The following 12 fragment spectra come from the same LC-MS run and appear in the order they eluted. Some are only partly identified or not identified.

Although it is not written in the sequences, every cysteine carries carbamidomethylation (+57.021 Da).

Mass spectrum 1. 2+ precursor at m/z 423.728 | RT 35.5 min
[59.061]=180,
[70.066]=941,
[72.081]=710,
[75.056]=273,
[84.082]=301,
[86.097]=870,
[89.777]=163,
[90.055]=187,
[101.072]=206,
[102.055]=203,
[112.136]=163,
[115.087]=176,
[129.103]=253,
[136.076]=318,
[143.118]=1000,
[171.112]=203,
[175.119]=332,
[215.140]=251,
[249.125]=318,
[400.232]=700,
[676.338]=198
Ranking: unassigned

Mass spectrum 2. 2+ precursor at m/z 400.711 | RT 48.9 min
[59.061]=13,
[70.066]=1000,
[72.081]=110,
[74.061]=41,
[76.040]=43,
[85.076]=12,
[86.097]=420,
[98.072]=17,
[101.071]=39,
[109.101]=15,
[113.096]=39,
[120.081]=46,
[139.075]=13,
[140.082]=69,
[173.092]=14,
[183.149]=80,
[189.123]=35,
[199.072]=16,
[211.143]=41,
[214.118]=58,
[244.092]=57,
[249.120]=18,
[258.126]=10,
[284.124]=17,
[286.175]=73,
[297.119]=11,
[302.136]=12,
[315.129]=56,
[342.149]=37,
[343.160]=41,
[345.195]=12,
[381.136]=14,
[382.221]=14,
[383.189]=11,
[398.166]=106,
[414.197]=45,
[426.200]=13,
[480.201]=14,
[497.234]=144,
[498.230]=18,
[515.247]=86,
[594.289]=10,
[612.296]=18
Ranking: no peptide assigned

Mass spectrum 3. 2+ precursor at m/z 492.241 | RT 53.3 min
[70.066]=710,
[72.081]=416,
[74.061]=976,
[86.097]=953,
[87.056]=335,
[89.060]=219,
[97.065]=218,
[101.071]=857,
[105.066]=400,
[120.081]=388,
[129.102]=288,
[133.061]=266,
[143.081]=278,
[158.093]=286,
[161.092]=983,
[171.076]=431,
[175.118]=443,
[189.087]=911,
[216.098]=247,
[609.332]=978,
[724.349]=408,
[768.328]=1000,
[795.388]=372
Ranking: no reliable match

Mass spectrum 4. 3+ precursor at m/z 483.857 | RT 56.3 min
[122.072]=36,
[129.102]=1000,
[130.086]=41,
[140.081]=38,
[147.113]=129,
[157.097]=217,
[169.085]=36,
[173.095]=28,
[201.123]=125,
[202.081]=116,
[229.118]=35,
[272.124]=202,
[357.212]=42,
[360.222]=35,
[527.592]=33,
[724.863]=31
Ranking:
1) SNAM[Oxidation]YWCDVCK	60%
Peaks accounted for:
  129.10 y1-H2O
  147.11 y1
  202.08 b2
  130.09 y1-NH3

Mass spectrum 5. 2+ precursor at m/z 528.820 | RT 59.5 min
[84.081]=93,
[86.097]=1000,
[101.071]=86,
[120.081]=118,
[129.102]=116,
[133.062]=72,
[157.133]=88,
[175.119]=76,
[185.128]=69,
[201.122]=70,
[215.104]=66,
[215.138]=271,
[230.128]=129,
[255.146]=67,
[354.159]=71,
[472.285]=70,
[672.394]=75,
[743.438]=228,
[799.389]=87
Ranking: not identified

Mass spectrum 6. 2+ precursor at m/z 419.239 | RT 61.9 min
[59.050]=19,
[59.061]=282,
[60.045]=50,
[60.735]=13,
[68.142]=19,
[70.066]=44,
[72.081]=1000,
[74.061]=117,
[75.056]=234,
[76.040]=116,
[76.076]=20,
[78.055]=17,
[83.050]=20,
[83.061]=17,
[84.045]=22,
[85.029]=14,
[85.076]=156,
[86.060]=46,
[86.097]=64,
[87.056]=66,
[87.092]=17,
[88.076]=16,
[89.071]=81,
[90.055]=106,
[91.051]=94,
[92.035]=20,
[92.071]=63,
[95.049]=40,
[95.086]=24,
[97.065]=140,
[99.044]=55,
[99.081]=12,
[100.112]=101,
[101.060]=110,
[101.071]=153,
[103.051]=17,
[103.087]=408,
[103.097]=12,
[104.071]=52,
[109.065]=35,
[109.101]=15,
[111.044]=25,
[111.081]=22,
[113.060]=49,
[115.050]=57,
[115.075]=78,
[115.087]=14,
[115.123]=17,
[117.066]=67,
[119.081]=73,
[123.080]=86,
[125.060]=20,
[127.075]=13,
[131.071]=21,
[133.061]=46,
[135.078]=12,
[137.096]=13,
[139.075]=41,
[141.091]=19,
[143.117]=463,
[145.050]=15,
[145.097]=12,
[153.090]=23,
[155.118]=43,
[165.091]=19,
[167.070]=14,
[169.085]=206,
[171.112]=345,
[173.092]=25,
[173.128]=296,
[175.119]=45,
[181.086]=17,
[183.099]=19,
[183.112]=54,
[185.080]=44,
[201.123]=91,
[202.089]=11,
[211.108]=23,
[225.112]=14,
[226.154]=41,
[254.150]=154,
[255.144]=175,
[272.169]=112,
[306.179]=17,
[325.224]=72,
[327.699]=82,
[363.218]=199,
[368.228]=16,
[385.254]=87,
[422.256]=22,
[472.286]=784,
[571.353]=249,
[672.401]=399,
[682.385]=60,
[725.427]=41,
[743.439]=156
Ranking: unassigned

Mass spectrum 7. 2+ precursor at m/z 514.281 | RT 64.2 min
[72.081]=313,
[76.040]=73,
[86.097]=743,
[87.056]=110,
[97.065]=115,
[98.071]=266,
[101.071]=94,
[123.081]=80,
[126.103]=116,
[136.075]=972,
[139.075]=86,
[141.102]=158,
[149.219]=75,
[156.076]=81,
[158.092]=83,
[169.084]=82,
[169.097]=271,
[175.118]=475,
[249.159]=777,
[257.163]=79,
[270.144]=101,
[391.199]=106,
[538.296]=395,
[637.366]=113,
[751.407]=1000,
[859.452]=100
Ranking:
1) YINVVYTR	70%
Peaks accounted for:
  751.41 y6
  136.08 immonium Y
  249.16 a2
  86.10 immonium L/I
  175.12 y1
  538.30 y4
  72.08 immonium V
  637.37 y5
  87.06 immonium N
  391.20 b3
  158.09 y1-NH3

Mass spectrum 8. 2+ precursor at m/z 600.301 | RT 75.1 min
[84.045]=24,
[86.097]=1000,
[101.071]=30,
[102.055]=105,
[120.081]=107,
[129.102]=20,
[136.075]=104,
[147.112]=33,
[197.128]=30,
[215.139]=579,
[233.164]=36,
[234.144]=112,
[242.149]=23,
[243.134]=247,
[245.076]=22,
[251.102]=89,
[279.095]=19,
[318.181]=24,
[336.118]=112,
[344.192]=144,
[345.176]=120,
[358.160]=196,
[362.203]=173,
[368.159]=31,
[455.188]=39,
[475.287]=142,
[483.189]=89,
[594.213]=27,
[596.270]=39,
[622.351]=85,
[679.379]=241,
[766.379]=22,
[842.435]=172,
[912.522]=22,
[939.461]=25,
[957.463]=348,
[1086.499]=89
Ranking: no reliable match

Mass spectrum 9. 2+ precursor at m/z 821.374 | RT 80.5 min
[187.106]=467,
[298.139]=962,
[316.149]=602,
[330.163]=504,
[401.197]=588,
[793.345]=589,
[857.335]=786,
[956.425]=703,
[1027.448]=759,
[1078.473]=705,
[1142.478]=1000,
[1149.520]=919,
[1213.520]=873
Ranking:
1) VSELADAVEDM[Oxidation]YGAR	90%
Cleavages seen: 7 of 14
Peaks accounted for:
  1142.48 y10
  298.14 b3-H2O
  1149.52 y11-CH4SO
  1213.52 y11
  857.34 y7
  1027.45 y9
  1078.47 y10-CH4SO
  956.43 y8
  316.15 b3
  793.35 y7-CH4SO
  330.16 int(SEL)
  187.11 b2

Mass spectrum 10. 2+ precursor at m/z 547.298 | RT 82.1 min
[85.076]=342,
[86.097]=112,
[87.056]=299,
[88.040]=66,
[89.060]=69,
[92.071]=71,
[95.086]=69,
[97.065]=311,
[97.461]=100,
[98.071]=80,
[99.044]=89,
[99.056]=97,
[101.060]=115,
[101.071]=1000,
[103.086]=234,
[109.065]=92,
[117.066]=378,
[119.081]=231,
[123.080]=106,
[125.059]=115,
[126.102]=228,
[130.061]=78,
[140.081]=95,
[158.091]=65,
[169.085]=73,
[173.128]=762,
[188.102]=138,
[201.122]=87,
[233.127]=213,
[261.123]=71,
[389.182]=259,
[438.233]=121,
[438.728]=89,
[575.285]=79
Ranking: no reliable match

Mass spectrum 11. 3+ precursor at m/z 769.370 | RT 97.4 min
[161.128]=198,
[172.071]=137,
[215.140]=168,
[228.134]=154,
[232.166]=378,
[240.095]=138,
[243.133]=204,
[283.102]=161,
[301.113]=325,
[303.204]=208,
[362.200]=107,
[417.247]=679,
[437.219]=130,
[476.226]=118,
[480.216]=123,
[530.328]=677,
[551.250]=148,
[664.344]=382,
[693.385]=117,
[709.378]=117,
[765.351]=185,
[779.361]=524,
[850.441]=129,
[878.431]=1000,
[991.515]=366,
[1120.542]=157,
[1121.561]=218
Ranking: no reliable match

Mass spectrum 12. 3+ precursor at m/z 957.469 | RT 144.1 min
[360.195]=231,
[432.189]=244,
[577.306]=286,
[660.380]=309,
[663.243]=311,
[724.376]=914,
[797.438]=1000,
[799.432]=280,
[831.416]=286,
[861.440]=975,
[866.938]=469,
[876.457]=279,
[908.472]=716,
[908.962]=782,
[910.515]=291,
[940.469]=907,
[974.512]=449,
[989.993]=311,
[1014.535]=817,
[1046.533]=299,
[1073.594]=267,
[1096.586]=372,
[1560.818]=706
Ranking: not identified

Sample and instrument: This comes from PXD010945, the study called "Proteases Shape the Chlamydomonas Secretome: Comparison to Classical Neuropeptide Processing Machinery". organism=Chlamydomonas reinhardtii. Sample details: material: soluble secretome of mating gametes; extract: SDS-PAGE gel slice, tryptic digest. Digestion: trypsin. The measurements were made on Orbitrap Fusion.